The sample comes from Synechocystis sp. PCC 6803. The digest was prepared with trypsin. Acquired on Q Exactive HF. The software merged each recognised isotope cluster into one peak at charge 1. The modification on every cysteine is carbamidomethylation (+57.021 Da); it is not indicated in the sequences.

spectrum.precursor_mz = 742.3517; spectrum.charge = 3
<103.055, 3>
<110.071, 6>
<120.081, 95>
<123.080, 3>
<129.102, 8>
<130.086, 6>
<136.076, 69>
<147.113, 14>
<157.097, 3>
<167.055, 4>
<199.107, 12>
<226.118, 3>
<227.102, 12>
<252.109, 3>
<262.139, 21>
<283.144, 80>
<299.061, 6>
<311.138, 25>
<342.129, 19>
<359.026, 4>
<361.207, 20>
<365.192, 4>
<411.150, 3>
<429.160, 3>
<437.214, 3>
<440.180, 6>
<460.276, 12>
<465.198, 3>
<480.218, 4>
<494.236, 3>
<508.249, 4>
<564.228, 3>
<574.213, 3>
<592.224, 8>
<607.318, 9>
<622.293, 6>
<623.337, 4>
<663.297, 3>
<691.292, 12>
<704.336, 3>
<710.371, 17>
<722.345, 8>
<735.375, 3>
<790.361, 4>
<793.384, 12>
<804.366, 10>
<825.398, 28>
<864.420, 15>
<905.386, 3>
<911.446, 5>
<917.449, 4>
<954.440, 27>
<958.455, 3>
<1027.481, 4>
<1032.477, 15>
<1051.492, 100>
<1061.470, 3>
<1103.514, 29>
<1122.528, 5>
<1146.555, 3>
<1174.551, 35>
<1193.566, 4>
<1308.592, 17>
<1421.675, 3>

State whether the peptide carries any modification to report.
Modifications to report: none.

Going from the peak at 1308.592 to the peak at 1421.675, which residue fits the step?
Subtraction gives 113.083, which matches the residue mass of leucine or isoleucine (L/I) (113.084).

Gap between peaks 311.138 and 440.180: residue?
Spacing 129.042 -> glutamate (E), residue mass 129.043.

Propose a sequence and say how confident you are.
1. FYEINHLDAAPEDSYVVDK | very high, 99%

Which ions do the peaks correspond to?
1051.49,y_9
120.08,immonium F
283.14,a_2
136.08,immonium Y
1174.55,b_10
1103.51,b_9
825.40,y_7
954.44,y_8
311.14,b_2
262.14,y_2
361.21,y_3
342.13,int PED
710.37,y_6
1308.59,y_12
1032.48,b_8
147.11,y_1
691.29,int PEDSYV
227.10,int PE
460.28,y_4
199.11,int PE-CO
804.37,b_6
129.10,y_1-H2O
592.22,int PEDSY
130.09,y_1-NH3
110.07,immonium H
440.18,b_3
1122.53,y_10
1193.57,y_11
623.34,y_5
365.19,int INH
917.45,b_7
480.22,int NHLD
252.11,int NH
1146.56,a_10
494.24,int EINH
465.20,int DSYV
437.21,int HLDA
429.16,int PEDS
1421.68,y_13

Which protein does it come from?
Large ribosomal subunit protein bL21 (rplU, P74266), residues 20 to 38.

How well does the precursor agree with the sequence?
Since the calculated m/z is 742.3514, the error works out to +0.4 ppm.

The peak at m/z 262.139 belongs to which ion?
The peak at m/z 262.139 is y_2: the last 2 residues (DK), charge 1+.